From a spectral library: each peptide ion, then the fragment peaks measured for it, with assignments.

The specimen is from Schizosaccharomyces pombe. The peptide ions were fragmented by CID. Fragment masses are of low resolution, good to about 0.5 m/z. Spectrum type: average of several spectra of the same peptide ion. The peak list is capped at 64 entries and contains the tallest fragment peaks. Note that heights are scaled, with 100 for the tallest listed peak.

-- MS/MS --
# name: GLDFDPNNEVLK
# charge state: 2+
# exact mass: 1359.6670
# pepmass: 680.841
#m/z	I [%]	assignment
235.2	3.0
260.3	2.6	y(2)
263.1	2.6
286.2	7.6	b(3)
359.3	3.3	y(3)
378.2	6.2
388.3	3.2
405.2	6.4	a(4)
407.4	3.6
433.3	4.9	b(4)
435.3	3.8
464.8	2.9
484.3	2.9
488.3	2.8	y(4)
502.2	2.9
503.3	2.5
520.2	4.4	a(5)
530.2	5.4	b(5)-H2O
538.5	3.2
548.2	29.2	b(5)
549.3	3.8	b(5) 13C
551.3	3.5
586.9	2.7
595.8	10.1	y(10)++
597.2	2.7
602.5	2.6	y(5)
613.9	5.8
619.3	2.7
622.6	2.9
626.4	2.7
640.2	2.5
644.4	11.2
645.4	7.4
649.4	3.4
650.3	3.3
652.5	3.2
653.5	3.8
654.4	6.3
654.9	3.1
662.5	53.5
663.5	24.1
665.7	4.6
671.1	13.7
672.1	23.9	p-H2O++
700.0	3.6
716.6	3.0
791.5	7.5
797.4	2.7
813.4	100.0	y(7)
814.5	24.4	y(7) 13C
873.4	2.6	b(8)
928.4	44.7	y(8)
929.5	12.6	y(8) 13C
984.8	2.9
1002.3	2.5	b(9)
1075.6	15.6	y(9)
1076.5	4.6	y(9) 13C
1101.4	4.7	b(10)
1102.4	3.1	b(10) 13C
1190.5	7.0	y(10)
1191.4	3.5	y(10) 13C
1197.4	2.7
1214.4	9.5	b(11)
1215.6	3.9	b(11) 13C
Confidence: 99%

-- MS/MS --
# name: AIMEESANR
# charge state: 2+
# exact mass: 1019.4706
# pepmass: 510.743
#m/z	I [%]	assignment
157.1	4.3
185.0	8.6	b(2)
216.2	6.7
226.2	3.6
261.1	6.0
271.1	9.5	y(2)-H2O
289.2	9.9	y(2)
316.1	4.7	b(3)
360.3	12.9	y(3)
383.3	3.7
385.3	11.2
390.2	4.0
409.8	8.1	y(7)-H2O++
418.8	71.4	y(7)++
424.8	4.6
434.0	6.3
445.3	11.8	b(4)
447.2	26.6	y(4)
448.2	4.9	y(4) 13C
453.4	3.7
454.7	3.8
455.6	4.1
457.0	4.5
464.9	4.3
470.7	3.7
474.2	6.0
475.3	11.5	y(8)++
478.7	5.5
481.9	6.1
484.0	10.0
485.5	3.9
486.8	4.7
488.1	10.5
489.1	6.1
492.2	32.6
493.3	23.2
494.8	5.1
495.9	4.6
497.6	4.1
498.2	10.5
501.5	100.0	p-H2O++
502.2	34.6
520.0	6.5
560.2	4.0
574.1	13.6	b(5)
576.3	34.4	y(5)
577.2	4.4	y(5) 13C
585.4	6.2
604.0	4.2
617.7	7.1
642.7	5.4
661.1	8.3	b(6)
662.1	3.8	b(6) 13C
678.4	7.3
687.3	3.8	y(6)-H2O
705.3	41.1	y(6)
706.3	5.0	y(6) 13C
732.2	8.3	b(7)
799.6	3.5
836.3	84.5	y(7)
837.4	10.7	y(7) 13C
846.4	4.0	b(8)
874.4	19.0
875.5	9.4
Confidence: 99%